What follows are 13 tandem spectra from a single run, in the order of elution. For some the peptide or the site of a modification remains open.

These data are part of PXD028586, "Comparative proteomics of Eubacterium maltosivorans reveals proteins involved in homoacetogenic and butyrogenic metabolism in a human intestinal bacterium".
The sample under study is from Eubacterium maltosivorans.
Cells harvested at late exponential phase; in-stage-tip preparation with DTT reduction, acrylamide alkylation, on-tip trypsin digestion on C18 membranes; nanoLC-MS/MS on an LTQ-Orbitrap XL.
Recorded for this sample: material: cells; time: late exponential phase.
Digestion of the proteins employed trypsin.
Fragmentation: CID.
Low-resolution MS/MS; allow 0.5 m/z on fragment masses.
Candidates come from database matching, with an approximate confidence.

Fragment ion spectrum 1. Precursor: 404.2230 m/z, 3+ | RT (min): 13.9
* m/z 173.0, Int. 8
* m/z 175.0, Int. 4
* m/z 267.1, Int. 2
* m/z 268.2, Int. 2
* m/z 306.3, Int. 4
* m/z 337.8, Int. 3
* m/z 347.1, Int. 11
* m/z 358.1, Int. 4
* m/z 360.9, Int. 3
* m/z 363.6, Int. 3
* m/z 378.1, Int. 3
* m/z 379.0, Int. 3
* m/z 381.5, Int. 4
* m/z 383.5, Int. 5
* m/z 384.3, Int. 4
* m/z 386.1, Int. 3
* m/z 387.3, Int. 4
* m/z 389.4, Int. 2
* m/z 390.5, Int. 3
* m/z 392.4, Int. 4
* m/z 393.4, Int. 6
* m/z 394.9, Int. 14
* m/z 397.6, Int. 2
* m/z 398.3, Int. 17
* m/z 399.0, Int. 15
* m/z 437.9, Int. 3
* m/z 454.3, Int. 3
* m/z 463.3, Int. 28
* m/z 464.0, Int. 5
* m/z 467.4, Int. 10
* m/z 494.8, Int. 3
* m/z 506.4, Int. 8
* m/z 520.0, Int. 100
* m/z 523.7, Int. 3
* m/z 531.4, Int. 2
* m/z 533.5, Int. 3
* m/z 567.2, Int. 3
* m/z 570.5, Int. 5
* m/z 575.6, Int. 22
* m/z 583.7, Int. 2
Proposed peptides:
#1 ATLEAPERPAR [99%]
Chemical formula: C51H87N17O17
Monoisotopic mass: 1209.6466 Da
Mass error: +0.5 ppm
Share of listed intensity explained: 50%
From protein: 4-hydroxy-3-methylbut-2-enyl diphosphate reductase (ispH, A0A2A5TA71)
Position in protein: 660-670
Organism: Eubacterium maltosivorans
Neutral mass: 1209.647 Da
Labelled peaks: 173.0 [b2+] | 175.0 [y1+] | 347.1 [y9+++] | 399.0 [y7++] | 463.3 [y8++] | 520.0 [y9++]

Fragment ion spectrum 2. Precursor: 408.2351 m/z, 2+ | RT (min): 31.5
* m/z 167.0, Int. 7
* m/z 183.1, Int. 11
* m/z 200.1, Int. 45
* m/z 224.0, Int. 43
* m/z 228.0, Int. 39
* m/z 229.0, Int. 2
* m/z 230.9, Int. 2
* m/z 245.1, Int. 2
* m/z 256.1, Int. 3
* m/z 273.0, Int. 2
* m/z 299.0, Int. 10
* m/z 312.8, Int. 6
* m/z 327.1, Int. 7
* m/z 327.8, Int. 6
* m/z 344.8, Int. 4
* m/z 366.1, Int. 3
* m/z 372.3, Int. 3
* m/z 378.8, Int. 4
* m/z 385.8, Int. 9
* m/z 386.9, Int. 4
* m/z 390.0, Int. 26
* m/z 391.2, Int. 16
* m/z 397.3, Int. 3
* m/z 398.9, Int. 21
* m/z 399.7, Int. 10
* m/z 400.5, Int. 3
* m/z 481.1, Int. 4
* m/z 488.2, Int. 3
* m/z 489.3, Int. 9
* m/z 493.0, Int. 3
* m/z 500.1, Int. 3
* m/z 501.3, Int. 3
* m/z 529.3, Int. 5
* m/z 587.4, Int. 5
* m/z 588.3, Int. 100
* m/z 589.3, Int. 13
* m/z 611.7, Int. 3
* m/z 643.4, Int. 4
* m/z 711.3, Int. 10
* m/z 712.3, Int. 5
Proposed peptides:
#1 NIVDGLGK [65%]
#2 something else [35%]
Neutral mass: 814.456 Da
Labelled peaks: 200.1 [a2+] | 228.0 [b2+] | 245.1 [y5++] | 299.0 [a3+ or y3-H2O+] | 327.1 [b3+] | 481.1 [b5-H2O+] | 489.3 [y5+] | 588.3 [y6+] | 589.3 [y6+ M+1]

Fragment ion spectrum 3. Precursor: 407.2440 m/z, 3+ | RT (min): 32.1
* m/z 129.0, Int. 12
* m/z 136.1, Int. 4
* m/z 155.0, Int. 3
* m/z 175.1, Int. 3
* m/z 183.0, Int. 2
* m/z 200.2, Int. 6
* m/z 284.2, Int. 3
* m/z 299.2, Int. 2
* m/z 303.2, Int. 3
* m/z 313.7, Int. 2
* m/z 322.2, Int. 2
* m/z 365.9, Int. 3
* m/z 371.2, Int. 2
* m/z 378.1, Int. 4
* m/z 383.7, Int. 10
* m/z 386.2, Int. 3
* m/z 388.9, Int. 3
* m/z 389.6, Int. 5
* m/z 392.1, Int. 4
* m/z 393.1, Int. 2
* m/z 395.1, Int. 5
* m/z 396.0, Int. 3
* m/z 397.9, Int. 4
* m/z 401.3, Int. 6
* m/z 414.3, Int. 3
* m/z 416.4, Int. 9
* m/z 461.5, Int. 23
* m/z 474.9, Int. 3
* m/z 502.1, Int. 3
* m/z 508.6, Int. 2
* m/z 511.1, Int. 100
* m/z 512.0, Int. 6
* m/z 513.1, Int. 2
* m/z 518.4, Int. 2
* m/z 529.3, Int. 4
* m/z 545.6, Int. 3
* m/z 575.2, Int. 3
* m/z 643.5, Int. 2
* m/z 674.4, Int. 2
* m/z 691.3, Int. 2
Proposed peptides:
#1 AKVDYNLLKR [99%]
Chemical formula: C55H94N16O15
Monoisotopic mass: 1218.7085 Da
Mass error: +1.4 ppm
Share of listed intensity explained: 64%
From protein: Formate--tetrahydrofolate ligase (fhs, A0A4P9C900)
Position in protein: 40-49
Organism: Eubacterium maltosivorans
Neutral mass: 1218.710 Da
Labelled peaks: 136.1 [Y immonium] | 175.1 [y1+] | 200.2 [b2+] | 299.2 [b3+] | 303.2 [y2+] | 383.7 [y9+++] | 414.3 [b4+] | 416.4 [y3+] | 461.5 [y7++] | 511.1 [y8++] | 529.3 [y4+] | 643.5 [y5+] | 691.3 [b6+]

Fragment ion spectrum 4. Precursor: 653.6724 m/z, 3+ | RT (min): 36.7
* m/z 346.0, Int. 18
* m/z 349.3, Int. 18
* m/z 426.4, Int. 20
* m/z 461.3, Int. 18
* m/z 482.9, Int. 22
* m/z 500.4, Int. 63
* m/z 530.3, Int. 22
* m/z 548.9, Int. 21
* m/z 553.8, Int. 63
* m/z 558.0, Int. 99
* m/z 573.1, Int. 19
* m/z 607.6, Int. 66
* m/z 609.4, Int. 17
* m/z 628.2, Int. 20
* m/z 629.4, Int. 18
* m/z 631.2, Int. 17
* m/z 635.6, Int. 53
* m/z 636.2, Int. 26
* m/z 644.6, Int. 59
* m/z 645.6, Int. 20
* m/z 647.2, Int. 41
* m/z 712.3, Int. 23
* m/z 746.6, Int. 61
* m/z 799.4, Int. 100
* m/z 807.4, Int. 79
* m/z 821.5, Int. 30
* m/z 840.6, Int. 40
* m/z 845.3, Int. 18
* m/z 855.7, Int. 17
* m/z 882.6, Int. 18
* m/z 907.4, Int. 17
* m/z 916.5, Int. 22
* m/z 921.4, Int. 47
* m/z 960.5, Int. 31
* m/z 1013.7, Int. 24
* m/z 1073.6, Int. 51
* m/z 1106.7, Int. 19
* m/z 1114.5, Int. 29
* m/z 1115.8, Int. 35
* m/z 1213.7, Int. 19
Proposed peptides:
#1 LREEDGVTVDVVGEEKGK [90%]
Chemical formula: C82H139N23O32
Monoisotopic mass: 1957.9956 Da
Mass error: -0.1 ppm
Share of listed intensity explained: 45%
From protein: Type 1 glutamine amidotransferase (CPZ25_011030, A0A4P9C8I1)
Position in protein: 25-42
Organism: Eubacterium maltosivorans
Neutral mass: 1957.995 Da
Labelled peaks: 461.3 [y4+] | 500.4 [b9++] | 530.3 [y10++] | 548.9 [b10-H2O++] | 558.0 [b10++] | 607.6 [b11++] | 647.2 [y6+] | 746.6 [y7+] | 799.4 [b7+] | 845.3 [y8+ or y16++] | 882.6 [b8-H2O+] | 907.4 [b17++] | 960.5 [y9+] | 1114.5 [b10+] | 1213.7 [b11+]

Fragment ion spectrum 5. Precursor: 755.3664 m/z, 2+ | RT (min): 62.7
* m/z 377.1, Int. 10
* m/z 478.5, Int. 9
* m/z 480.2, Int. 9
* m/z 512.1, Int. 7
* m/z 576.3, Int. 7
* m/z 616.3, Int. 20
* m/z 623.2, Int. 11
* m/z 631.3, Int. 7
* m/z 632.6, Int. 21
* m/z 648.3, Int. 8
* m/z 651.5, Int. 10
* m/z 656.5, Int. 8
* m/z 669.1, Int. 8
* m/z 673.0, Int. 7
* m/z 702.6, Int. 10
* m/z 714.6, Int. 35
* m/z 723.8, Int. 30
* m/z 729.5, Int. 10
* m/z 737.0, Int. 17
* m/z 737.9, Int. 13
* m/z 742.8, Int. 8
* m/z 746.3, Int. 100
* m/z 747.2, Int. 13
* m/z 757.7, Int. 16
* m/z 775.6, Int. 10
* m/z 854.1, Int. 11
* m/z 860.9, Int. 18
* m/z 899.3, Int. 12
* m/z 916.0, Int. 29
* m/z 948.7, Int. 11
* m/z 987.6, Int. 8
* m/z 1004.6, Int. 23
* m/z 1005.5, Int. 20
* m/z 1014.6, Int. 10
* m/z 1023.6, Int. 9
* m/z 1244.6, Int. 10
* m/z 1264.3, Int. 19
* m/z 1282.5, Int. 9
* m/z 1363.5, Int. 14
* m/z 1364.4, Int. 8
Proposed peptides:
#1 M[Oxidation]TQEQM[Oxidation]LEQIVK [99%]
Chemical formula: C62H108N16O23S2
Monoisotopic mass: 1508.7215 Da
Mass error: -2.1 ppm
Share of listed intensity explained: 37%
From protein: Propanediol dehydratase small subunit PduE (pduE, A0A4V1GM22)
Position in protein: 1-12
Organism: Eubacterium maltosivorans
Neutral mass: 1508.718 Da
Labelled peaks: 377.1 [b3+] | 616.3 [y5+] | 631.3 [y10++] | 673.0 [y11-H2O++] | 729.5 [y6+] | 746.3 [prec-H2O++] | 987.6 [y8-NH3+] | 1004.6 [y8+] | 1023.6 [b8+] | 1244.6 [y10-NH3+] | 1363.5 [b11+] | 1364.4 [b11+ M+1]

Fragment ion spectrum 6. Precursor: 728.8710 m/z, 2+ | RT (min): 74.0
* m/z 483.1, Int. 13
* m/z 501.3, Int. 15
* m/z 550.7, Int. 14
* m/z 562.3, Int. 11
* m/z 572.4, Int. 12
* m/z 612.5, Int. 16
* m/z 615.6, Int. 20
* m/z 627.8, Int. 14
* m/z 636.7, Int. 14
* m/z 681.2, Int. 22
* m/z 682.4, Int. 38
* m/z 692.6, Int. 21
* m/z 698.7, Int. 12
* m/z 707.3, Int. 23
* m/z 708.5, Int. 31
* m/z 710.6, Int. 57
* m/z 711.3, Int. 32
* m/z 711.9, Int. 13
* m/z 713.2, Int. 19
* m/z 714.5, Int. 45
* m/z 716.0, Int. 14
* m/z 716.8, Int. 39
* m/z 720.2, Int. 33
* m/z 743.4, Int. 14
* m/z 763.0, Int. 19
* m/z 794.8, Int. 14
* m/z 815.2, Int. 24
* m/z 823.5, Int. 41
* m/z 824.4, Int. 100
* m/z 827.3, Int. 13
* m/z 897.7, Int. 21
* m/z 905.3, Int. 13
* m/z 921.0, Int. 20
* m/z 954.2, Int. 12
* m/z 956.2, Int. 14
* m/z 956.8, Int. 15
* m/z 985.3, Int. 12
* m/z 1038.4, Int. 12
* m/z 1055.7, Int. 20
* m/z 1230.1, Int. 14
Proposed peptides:
#1 GNTEVEIPIDDVR [90%]
Chemical formula: C61H101N17O24
Monoisotopic mass: 1455.7205 Da
Mass error: +4.7 ppm
Share of listed intensity explained: 19%
From protein: Copper-exporting P-type ATPase (CPZ25_004600, A0A2A5TA72)
Position in protein: 255-267
Organism: Eubacterium maltosivorans
Neutral mass: 1455.727 Da
Labelled peaks: 501.3 [b5+] | 714.5 [y6+] | 720.2 [prec-H2O++] | 743.4 [b7+] | 823.5 [b8-NH3+] | 1055.7 [y9+]

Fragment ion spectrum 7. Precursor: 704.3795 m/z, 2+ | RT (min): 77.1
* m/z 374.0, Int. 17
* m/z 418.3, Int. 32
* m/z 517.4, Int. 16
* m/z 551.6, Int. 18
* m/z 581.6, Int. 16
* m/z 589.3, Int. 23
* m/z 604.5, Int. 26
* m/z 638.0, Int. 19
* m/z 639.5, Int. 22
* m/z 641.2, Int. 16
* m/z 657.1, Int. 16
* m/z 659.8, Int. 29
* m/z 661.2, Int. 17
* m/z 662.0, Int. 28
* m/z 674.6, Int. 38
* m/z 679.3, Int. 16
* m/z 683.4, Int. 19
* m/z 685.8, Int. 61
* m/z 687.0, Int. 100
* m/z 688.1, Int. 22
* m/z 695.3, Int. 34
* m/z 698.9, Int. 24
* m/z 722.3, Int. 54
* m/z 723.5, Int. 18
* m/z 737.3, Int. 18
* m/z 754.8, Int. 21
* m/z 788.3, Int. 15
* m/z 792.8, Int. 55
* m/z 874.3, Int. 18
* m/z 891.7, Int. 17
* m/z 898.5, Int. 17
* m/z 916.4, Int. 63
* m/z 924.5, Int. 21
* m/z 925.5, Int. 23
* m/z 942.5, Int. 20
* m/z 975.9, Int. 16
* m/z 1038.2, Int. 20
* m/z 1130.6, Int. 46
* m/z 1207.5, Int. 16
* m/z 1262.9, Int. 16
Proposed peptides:
#1 YNLTTNAIVEAAK [90%]
Chemical formula: C62H102N16O21
Monoisotopic mass: 1406.7405 Da
Mass error: +2.8 ppm
Share of listed intensity explained: 27%
From protein: Transketolase (CPZ25_010840, A0A4P9CAR2)
Position in protein: 293-305
Organism: Eubacterium maltosivorans
Neutral mass: 1406.744 Da
Labelled peaks: 374.0 [b3-NH3+] | 418.3 [y4+] | 517.4 [y5+] | 679.3 [a6+] | 683.4 [y7-H2O+] | 695.3 [prec-H2O++] | 874.3 [b8-NH3+] | 891.7 [b8+] | 898.5 [y9-H2O+] | 916.4 [y9+] | 1130.6 [y11+]

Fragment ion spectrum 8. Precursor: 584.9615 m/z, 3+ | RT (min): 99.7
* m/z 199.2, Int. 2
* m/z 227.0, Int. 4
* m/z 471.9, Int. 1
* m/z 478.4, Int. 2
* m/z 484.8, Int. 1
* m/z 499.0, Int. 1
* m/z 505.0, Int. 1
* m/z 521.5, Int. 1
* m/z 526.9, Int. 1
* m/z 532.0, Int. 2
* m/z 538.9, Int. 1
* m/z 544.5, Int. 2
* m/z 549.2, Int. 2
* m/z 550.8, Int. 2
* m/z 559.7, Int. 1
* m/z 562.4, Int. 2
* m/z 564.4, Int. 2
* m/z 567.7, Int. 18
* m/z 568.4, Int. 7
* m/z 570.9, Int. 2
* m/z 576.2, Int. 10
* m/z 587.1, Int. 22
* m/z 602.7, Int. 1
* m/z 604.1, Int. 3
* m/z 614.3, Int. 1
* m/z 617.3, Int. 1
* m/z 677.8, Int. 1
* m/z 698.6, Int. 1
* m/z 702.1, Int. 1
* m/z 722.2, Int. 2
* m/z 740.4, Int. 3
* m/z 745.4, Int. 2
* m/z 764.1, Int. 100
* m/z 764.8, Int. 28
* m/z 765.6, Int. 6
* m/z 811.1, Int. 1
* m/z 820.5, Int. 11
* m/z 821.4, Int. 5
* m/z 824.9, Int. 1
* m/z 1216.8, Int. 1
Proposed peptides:
#1 LLGDDYEIIEEMKGK [60%]
#2 something else [40%]
Neutral mass: 1751.863 Da
Labelled peaks: 199.2 [a2+] | 227.0 [b2+] | 764.1 [y13++] | 820.5 [y14++]

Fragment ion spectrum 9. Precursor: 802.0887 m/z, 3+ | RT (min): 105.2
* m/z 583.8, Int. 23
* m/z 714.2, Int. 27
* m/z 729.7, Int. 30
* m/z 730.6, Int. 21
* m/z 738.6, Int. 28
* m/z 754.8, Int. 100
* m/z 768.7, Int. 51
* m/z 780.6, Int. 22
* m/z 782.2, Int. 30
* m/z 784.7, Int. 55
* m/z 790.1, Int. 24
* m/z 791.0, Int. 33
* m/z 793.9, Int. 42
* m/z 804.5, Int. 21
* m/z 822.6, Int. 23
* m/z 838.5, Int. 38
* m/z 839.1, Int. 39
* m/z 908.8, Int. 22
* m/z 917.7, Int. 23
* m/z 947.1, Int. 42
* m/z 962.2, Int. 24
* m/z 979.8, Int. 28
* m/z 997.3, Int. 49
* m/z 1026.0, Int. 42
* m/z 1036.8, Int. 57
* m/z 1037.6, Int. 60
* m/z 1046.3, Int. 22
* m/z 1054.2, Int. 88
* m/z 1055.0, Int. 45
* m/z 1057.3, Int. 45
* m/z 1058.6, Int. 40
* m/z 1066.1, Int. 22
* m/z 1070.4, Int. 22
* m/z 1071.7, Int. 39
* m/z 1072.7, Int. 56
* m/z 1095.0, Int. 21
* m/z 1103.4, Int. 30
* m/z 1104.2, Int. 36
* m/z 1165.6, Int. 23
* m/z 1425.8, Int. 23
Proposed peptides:
#1 TPVGGTGVDSPEAAWHLSAPLITK [90%]
Chemical formula: C108H170N28O34
Monoisotopic mass: 2403.2434 Da
Mass error: +0.4 ppm
Share of listed intensity explained: 37%
From protein: Riboflavin biosynthesis protein RibD (ribD, A0A4P9C585)
Position in protein: 326-349
Organism: Eubacterium maltosivorans
Neutral mass: 2403.244 Da
Labelled peaks: 583.8 [y10++] | 729.7 [y7+] | 768.7 [y23+++] | 782.2 [b16++] | 784.7 [b9+] | 838.5 [b17++] | 908.8 [b19-H2O++] | 917.7 [b19++] | 979.8 [y9+] | 997.3 [y19++] | 1026.0 [y20++] | 1054.2 [y21++] | 1070.4 [b22-H2O++] | 1095.0 [y22-H2O++] | 1425.8 [b15+]

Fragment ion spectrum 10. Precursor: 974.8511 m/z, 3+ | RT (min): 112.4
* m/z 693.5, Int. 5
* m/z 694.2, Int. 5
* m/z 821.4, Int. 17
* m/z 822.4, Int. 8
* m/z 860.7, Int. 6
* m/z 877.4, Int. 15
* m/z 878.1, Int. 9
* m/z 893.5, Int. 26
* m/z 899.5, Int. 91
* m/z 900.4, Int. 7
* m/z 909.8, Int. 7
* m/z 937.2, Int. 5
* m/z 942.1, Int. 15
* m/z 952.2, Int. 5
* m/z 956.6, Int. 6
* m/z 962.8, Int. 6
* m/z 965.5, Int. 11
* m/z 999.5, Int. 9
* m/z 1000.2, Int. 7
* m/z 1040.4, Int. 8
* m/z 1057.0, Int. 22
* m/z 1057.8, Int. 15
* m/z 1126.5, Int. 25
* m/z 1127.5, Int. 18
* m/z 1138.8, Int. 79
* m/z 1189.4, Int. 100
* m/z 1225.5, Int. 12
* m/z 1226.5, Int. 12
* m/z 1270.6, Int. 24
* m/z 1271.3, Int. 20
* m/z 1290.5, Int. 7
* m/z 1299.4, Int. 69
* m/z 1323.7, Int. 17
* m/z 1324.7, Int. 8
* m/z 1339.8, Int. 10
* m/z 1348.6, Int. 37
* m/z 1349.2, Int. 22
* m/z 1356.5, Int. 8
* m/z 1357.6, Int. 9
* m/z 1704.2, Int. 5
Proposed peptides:
#1 IIVGYTYDDEPVTAGQLKANGAMAALLK [90%]
Chemical formula: C131H212N32O41S
Monoisotopic mass: 2921.5208 Da
Mass error: +3.6 ppm
Share of listed intensity explained: 62%
From protein: Formate--tetrahydrofolate ligase (fhs, A0A4P9C900)
Position in protein: 223-250
Organism: Eubacterium maltosivorans
Neutral mass: 2921.531 Da
Labelled peaks: 693.5 [y14++] | 877.4 [y18++] | 899.5 [y26+++] | 937.2 [y27+++] | 942.1 [y19++] | 999.5 [y20++] | 1040.4 [b9+] | 1057.0 [y21++] | 1138.8 [y22++] | 1189.4 [y23++] | 1270.6 [y24++] | 1299.4 [y25++] | 1339.8 [y26-H2O++] | 1348.6 [y26++]

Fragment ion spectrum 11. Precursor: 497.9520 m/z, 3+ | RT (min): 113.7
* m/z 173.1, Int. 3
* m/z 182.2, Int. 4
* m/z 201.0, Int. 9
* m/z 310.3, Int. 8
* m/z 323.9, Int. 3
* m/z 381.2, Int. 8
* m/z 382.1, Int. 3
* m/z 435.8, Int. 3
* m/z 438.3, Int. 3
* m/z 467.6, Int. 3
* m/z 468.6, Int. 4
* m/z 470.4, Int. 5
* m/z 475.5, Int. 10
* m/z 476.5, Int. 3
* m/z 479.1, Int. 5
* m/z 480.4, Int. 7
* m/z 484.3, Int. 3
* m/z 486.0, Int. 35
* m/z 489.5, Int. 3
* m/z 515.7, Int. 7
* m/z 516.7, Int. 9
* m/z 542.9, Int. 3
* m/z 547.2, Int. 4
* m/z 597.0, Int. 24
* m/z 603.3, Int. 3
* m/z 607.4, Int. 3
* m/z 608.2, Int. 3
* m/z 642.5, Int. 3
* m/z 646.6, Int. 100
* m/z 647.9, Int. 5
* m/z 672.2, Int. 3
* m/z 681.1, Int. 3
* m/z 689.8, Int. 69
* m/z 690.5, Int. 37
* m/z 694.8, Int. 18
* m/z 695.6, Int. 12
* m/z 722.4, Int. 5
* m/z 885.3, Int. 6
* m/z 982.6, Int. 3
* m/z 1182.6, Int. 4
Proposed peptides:
#1 LSVNEVKDILAKY [99%]
Chemical formula: C68H114N16O21
Monoisotopic mass: 1490.8344 Da
Mass error: -0.2 ppm
Share of listed intensity explained: 59%
From protein: NADH-quinone oxidoreductase subunit NuoE (CPZ25_017155, A0A4P9CE48)
Position in protein: 144-156
Organism: Eubacterium maltosivorans
Neutral mass: 1490.834 Da
Labelled peaks: 173.1 [a2+] | 182.2 [y1+] | 201.0 [b2+] | 310.3 [y2+] | 381.2 [y3+] | 382.1 [y3+ M+1] | 475.5 [y8++] | 597.0 [y10++] | 607.4 [y5+] | 642.5 [b6+] | 646.6 [y11++] | 689.8 [y12++] | 722.4 [y6+] | 885.3 [b8+] | 1182.6 [b11+]

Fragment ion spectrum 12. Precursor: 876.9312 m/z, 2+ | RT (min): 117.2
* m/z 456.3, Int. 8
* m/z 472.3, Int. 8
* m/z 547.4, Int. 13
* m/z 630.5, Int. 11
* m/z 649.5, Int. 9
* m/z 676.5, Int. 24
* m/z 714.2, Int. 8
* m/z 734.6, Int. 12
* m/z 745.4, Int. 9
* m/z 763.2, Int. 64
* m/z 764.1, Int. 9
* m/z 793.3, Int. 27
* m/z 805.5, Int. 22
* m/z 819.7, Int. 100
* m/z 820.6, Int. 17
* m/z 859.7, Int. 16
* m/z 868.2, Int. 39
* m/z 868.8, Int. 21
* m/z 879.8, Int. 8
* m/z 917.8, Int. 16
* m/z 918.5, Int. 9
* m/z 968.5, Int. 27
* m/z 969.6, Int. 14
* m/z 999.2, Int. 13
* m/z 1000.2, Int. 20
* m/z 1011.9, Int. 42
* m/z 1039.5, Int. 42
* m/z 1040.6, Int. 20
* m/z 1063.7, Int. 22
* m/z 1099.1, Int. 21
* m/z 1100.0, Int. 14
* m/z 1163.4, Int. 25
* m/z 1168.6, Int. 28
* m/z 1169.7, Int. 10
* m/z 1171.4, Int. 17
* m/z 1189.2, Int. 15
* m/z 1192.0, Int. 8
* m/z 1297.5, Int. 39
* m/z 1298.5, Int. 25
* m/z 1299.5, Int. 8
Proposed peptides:
#1 DLGGIEEAYEEMLKR [99%]
Chemical formula: C75H121N19O27S
Monoisotopic mass: 1751.8400 Da
Mass error: +4.5 ppm
Share of listed intensity explained: 59%
From protein: Phosphoribosylaminoimidazole-succinocarboxamide synthase (purC, A0A4P9C979)
Position in protein: 218-232
Organism: Eubacterium maltosivorans
Neutral mass: 1751.848 Da
Labelled peaks: 456.3 [b5+] | 547.4 [y4+] | 649.5 [y10++] | 676.5 [y5+] | 714.2 [b7+] | 734.6 [y12++] | 763.2 [y13++] | 805.5 [y6+] | 819.7 [y14++] | 868.2 [prec-H2O++] | 968.5 [y7+] | 969.6 [y7+ M+1] | 1039.5 [y8+] | 1040.6 [y8+ M+1] | 1168.6 [y9+] | 1169.7 [y9+ M+1] | 1297.5 [y10+] | 1298.5 [y10+ M+1]

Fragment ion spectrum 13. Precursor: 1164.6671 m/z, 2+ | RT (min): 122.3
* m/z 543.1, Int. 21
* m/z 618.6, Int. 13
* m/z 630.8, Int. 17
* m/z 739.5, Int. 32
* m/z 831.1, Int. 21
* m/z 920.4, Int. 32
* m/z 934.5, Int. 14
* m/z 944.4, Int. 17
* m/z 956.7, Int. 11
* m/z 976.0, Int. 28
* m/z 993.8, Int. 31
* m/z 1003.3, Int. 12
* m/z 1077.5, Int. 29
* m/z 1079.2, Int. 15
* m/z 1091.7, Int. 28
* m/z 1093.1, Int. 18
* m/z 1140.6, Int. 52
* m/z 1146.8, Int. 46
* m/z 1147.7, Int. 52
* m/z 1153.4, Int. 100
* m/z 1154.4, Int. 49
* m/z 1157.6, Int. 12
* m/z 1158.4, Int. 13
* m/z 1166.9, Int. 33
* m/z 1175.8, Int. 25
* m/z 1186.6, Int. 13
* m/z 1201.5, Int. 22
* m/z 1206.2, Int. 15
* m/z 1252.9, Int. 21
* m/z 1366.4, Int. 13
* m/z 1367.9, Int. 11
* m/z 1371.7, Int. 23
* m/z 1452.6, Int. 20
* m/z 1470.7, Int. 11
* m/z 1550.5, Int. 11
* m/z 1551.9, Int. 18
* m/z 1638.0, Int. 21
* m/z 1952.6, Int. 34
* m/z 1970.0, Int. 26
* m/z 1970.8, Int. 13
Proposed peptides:
#1 TAIGSFGGSLANVPVVDLGTIVIK [90%]
Chemical formula: C106H178N26O32
Monoisotopic mass: 2327.3100 Da
Mass error: +4.1 ppm
Share of listed intensity explained: 20%
From protein: Acetyl-CoA acetyltransferase (CPZ25_015195, A0A4V1GMA6)
Position in protein: 13-36
Organism: Eubacterium maltosivorans
Neutral mass: 2327.320 Da
Labelled peaks: 934.5 [a11+] | 944.4 [b11-H2O+] | 993.8 [y20++] | 1157.6 [b13-H2O+] | 1175.8 [b13+] | 1252.9 [y12+] | 1371.7 [b15+] | 1470.7 [b16+] | 1638.0 [y16+] | 1970.0 [b21+]